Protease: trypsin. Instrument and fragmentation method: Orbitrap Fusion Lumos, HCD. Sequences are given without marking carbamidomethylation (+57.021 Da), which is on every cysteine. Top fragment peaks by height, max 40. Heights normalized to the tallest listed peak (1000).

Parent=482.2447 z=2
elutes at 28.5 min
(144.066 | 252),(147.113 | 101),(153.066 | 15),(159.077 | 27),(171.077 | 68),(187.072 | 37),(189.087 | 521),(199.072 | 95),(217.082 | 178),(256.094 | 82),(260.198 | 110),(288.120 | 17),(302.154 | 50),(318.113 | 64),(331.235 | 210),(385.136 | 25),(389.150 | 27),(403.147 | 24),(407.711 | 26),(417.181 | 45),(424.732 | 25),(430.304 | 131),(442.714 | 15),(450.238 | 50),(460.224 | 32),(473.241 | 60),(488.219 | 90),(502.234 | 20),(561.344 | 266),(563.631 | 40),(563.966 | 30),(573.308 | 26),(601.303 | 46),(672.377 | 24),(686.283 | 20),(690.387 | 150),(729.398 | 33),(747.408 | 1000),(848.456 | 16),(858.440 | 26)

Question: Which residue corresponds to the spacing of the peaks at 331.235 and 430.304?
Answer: The peaks are 99.069 apart, matching valine (V) with residue mass 99.068.

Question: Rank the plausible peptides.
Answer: DTGEMVALK (confident)

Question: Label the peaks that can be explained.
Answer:
ion	m/z
y1	147.113
internal-TG	159.077
internal-GE	187.072
a2	189.087
b2-H2O	199.072
b2	217.082
b3-H2O	256.094
y2	260.198
internal-TGE	288.120
internal-MVA	302.154
internal-GEM	318.113
y3	331.235
b4-H2O	385.136
b4	403.147
internal-GEMV	417.181
y8++	424.732
y4	430.304
p-H2O++	473.241
y5	561.344
y6-H2O	672.377
b7-H2O	686.283
y6	690.387
y7-H2O	729.398
y7	747.408
y8	848.456

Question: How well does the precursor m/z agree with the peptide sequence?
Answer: The mass error is +0.6 ppm, as the calculated m/z is 482.2444.

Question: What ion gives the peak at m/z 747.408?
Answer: The signal at m/z 747.408 is annotated y7: the last 7 residues (GEMVALK), charge 1+.

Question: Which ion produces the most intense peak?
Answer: Ion y7 is the peak at m/z 747.408: the last 7 residues (GEMVALK), charge 1+.